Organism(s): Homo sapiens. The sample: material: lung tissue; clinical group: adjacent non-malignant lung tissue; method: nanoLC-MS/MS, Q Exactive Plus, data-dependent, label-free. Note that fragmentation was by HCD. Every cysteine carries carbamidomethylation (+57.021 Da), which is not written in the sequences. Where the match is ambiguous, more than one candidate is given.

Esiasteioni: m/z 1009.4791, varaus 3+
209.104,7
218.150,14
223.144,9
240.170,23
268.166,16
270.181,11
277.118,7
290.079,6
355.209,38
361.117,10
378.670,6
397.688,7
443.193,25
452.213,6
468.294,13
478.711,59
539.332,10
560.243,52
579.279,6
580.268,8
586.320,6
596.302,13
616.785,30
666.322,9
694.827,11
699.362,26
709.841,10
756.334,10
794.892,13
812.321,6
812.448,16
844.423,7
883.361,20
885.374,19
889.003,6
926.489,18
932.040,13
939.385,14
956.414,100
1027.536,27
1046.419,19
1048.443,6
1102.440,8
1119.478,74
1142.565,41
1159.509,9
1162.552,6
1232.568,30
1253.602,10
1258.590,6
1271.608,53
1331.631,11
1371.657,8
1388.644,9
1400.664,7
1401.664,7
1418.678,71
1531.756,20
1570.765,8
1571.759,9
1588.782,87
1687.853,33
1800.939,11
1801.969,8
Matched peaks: 218.150: y(2) | 355.209: y(3) | 468.294: y(4) | 539.332: y(5) | 699.362: y(6) | 812.448: y(7) | 926.489: y(8) | 1027.536: y(9) | 1142.565: y(10) | 1271.608: y(11) | 1418.678: y(12) | 709.841: y(12)++ | 1531.756: y(13) | 1588.782: y(14) | 794.892: y(14)++ | 1687.853: y(15) | 844.423: y(15)++ | 1800.939: y(16) | 1162.552: y(20)++ | 1253.602: y(11)-H2O | 1400.664: y(12)-H2O | 1570.765: y(14)-H2O | 1571.759: y(14)-NH3 | 209.104: internal HA | 270.181: internal LVG | 277.118: internal FE | 290.079: internal CE | 361.117: internal EAC | 1401.664: y(12)-H2O isotope
Ranking: {"[+43.0058]-M[+15.9949]ALQEACEAYLVGLFEDTNLCAIHAK": 0.90}
Modifications: carbamylation on the N-terminus and oxidation on M1
Theoretical neutral mass: 3025.3984 Da
Protein: Histone H3.1 (H3C1, P68431)